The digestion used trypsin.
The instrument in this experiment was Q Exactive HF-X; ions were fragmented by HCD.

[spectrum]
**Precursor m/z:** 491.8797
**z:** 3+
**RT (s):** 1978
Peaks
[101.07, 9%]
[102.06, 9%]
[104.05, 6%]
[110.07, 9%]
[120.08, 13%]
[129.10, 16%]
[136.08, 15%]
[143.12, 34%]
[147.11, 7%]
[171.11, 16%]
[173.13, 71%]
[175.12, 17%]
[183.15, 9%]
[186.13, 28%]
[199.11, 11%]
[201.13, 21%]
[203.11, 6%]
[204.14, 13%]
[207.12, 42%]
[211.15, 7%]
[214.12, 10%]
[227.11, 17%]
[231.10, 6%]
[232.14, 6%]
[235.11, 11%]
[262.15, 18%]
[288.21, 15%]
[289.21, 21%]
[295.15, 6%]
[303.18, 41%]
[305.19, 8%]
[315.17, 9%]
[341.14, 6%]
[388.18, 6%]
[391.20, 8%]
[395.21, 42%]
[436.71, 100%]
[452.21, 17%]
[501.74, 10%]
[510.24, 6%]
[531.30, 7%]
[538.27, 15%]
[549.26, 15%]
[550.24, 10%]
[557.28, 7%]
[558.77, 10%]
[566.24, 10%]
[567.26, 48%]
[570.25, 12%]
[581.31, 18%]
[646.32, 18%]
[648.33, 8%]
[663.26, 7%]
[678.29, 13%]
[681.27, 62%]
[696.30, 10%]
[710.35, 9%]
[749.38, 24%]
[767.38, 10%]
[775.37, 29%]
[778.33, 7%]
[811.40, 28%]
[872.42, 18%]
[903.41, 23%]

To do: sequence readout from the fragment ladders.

The neutral mass calculated from the precursor m/z 491.8797 and charge 3+ is 1472.617 Da.

With water plus a proton (19.018) as the starting point, the y ladder from the C-terminus reads:
y1 175.12: +156.10 = R
y2 232.14: +57.02 = G
y3 395.21: +163.07 = Y
y4 510.24: +115.03 = D
y5 567.26: +57.02 = G
y6 696.30: +129.04 = E
Delta mass, final y ion to intact peptide (MH+): 777.32 = a gap, left open

b-ion ladder, read starting at the N-terminus, from a single proton (1.007):
b ion 566.24: +565.23 = a gap, left open
b ion 681.27: +115.03 = D
b ion 778.33: +97.06 = P

From these steps alone: [gap 565.23]DPEGDYGR.

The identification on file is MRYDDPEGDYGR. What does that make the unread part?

MRYD weighs 565.232, for the gap of 565.23.
The whole peptide comes to 1472.599 Da, against 1472.617 measured.

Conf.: 99%
Peak identities: immonium E = 102.06, immonium M = 104.05, immonium Y = 136.08, y1 = 175.12, y2 = 232.14, b5++ = 341.14, y7-H2O++ = 388.18, y3 = 395.21, y4 = 510.24, b4 = 566.24, y5 = 567.26, b5-H2O = 663.26, y6-H2O = 678.29, b5 = 681.27, y6 = 696.30, b6 = 778.33